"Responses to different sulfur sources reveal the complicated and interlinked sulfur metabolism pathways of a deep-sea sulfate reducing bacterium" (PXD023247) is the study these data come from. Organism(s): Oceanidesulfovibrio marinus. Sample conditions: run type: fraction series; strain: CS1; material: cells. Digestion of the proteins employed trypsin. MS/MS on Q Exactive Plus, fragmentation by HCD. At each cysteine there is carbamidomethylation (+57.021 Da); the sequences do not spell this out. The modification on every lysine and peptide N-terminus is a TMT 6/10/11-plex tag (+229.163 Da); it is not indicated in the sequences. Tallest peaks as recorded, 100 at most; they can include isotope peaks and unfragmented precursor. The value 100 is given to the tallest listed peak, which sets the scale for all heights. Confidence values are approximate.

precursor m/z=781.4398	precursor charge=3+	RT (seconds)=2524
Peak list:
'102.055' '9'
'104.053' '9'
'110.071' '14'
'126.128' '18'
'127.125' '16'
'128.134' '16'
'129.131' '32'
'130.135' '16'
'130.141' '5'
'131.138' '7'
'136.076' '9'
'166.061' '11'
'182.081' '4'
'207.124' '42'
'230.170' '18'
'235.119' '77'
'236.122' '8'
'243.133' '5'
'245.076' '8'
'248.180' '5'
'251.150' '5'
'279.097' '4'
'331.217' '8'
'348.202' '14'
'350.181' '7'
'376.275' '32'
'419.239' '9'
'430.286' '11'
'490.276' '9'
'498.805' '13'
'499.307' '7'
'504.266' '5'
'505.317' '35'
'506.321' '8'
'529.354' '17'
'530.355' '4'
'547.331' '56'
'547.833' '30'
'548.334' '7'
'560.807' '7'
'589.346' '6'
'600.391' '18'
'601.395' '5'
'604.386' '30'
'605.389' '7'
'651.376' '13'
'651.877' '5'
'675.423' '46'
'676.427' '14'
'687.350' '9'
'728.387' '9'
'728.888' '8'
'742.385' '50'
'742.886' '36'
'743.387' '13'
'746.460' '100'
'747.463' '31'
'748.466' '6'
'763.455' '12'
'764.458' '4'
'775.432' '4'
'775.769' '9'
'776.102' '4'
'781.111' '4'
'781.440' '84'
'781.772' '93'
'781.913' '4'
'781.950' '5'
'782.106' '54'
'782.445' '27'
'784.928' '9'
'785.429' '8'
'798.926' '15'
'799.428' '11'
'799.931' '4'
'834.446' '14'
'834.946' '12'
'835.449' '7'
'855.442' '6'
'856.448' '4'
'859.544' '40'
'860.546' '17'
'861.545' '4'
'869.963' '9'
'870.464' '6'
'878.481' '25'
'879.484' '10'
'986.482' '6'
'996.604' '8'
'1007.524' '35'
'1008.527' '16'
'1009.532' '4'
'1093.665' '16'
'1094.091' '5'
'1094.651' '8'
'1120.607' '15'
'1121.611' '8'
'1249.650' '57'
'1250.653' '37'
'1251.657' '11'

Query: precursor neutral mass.
Evaluating 3 × (m/z − 1.00728) gives 2341.298 Da.

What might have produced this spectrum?
  TVVAYDELEPHIAAVEK	high

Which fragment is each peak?
102.055 is Imm-E; 110.071 is Imm-H; 126.128 is tag reporter; 127.125 is tag reporter; 128.134 is tag reporter; 129.131 is tag reporter; 130.135 is tag reporter; 130.141 is tag reporter; 131.138 is tag reporter; 136.076 is Imm-Y; 207.124 is internal PH-CO; 230.170 is cleaved tag; 235.119 is internal PH; 236.122 is internal PH 13C; 243.133 is internal EL; 245.076 is internal DE; 251.150 is internal HI; 279.097 is internal YD; 331.217 is b1+; 348.202 is internal PHI; 376.275 is y1+; 419.239 is internal PHIA; 430.286 is b2+; 490.276 is internal PHIAA; 498.805 is y7++; 499.307 is y7++ 13C; 505.317 is y2+; 506.321 is y2+ 13C; 529.354 is b3+; 530.355 is b3+ 13C; 547.331 is y8++; 547.833 is y8++ 13C; 548.334 is y8++ 13C2; 589.346 is internal PHIAAV; 600.391 is b4+; 601.395 is b4+ 13C; 604.386 is y3+; 605.389 is y3+ 13C; 675.423 is y4+; 676.427 is y4+ 13C; 742.385 is b11++; 742.886 is b11++ 13C; 743.387 is b11++ 13C2; 746.460 is y5+; 747.463 is y5+ 13C; 748.466 is y5+ 13C2; 763.455 is b5+; 764.458 is b5+ 13C; 775.432 is p-H2O+++; 775.769 is p-NH3+++; 776.102 is p-NH3+++ 13C; 781.440 is p+++; 781.772 is p+++ 13C; 782.106 is p+++ 13C2; 782.445 is p+++ 13C3; 798.926 is b12++; 799.428 is b12++ 13C; 799.931 is b12++ 13C2; 834.446 is b13++; 834.946 is b13++ 13C; 835.449 is b13++ 13C2; 859.544 is y6+; 860.546 is y6+ 13C; 861.545 is y6+ 13C2; 869.963 is b14++; 870.464 is b14++ 13C; 878.481 is b6+; 879.484 is b6+ 13C; 996.604 is y7+; 1007.524 is b7+; 1008.527 is b7+ 13C; 1009.532 is b7+ 13C2; 1093.665 is y8+; 1120.607 is b8+; 1121.611 is b8+ 13C; 1249.650 is b9+; 1250.653 is b9+ 13C; 1251.657 is b9+ 13C2

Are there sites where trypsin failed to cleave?
Zero.